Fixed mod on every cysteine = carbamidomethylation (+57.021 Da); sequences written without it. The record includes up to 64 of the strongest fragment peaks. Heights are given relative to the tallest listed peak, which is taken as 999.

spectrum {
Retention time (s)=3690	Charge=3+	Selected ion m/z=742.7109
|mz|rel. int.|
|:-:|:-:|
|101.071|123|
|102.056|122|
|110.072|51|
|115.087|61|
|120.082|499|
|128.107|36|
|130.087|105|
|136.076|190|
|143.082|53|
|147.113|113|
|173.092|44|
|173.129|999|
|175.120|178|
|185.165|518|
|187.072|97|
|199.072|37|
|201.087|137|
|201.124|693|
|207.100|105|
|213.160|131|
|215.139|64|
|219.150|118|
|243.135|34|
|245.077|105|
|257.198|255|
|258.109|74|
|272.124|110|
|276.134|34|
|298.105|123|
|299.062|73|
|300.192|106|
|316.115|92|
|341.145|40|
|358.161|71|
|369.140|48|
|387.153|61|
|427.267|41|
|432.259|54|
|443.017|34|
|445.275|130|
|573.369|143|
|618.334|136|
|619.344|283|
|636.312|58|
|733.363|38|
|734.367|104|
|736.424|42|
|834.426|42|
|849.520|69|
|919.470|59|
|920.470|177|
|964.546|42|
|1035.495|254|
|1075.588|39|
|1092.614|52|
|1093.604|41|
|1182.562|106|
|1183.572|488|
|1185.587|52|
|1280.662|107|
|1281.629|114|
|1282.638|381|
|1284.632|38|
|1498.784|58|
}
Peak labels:
y1 +K	147.113
y4 +GQL	445.275
y5 +K	573.369
y6 +Y	736.424
y7 +L	849.520
y8 +D	964.546
y9 +Q	1092.614
y11 +GM	1280.662
y13 +AF	1498.784
b2 +VL	213.160
y1-17	130.087
y4-18	427.267
y9-17	1075.588
a2	185.165
internal DAA	258.109
internal AAE	272.124
internal AFG	276.134
internal EDA-18	298.105
internal EDA	316.115
internal LED	358.161
internal EDAA	387.153
imm. Q	101.071
imm. E	102.056
imm. F	120.082
imm. Y	136.076
Ranking:
  VLEDAAEAFGMQDLYKGQLK	0.99
Molecular formula: C99H156N24O32S
Monoisotopic mass: 2225.1038 Da

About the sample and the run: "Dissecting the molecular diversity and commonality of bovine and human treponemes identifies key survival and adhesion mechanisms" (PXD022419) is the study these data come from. Experimental condition: material: cell pellet. Enzyme: trypsin. The mass spectrometer was Q Exactive.